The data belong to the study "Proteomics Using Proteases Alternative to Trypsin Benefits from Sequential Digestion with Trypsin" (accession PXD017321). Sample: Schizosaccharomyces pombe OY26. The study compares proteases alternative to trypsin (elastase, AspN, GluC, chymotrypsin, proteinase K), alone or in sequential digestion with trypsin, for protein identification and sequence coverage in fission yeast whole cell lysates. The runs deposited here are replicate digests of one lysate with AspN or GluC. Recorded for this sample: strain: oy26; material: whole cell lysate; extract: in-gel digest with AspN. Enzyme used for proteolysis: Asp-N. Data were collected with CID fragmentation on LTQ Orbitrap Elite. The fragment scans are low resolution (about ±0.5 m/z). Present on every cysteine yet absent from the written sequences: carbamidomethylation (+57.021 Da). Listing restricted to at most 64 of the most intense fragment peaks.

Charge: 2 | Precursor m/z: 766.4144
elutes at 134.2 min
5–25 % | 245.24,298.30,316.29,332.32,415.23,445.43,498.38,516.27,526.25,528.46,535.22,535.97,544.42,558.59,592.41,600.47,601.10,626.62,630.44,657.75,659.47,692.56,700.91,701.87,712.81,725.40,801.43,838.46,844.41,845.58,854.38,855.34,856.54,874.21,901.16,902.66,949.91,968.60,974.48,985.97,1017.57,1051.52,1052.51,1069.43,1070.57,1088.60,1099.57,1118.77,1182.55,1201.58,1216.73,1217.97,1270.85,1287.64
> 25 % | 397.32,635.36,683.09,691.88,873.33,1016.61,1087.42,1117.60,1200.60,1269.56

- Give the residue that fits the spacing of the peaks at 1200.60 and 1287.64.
  Observed difference: 87.04. Matching residue: serine (S). Residue mass: 87.03.

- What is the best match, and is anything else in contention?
  DVTVTNDGATILSLL
Probability correct: 0.99

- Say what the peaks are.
  245.24 is y_2, 316.29 is b_3, 332.32 is y_3, 397.32 is b_4-H2O, 415.23 is b_4, 445.43 is y_4, 498.38 is b_5-H2O, 516.27 is b_5, 558.59 is y_5, 630.44 is b_6, 659.47 is y_6, 855.34 is b_9-H2O, 873.33 is b_9, 874.21 is b_9 13C, 902.66 is y_9, 974.48 is b_10, 1016.61 is y_10, 1017.57 is y_10 13C, 1069.43 is b_11-H2O, 1070.57 is b_11-H2O 13C, 1087.42 is b_11, 1088.60 is b_11 13C, 1099.57 is y_11-H2O, 1117.60 is y_11, 1118.77 is y_11 13C, 1182.55 is b_12-H2O, 1200.60 is b_12, 1201.58 is b_12 13C, 1216.73 is y_12, 1269.56 is b_13-H2O, 1287.64 is b_13

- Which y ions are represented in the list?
  y2, y3, y4, y5, y6, y9, y10, y11 and y12.

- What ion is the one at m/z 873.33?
  The ion observed at m/z 873.33 is b_9. It represents the first 9 residues (DVTVTNDGA), charge 1+.

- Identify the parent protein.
  T-complex protein 1 subunit alpha (cct1, O94501), residues 56 to 70.

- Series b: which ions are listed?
  b3, b4, b5, b6, b9, b10, b11, b12 and b13.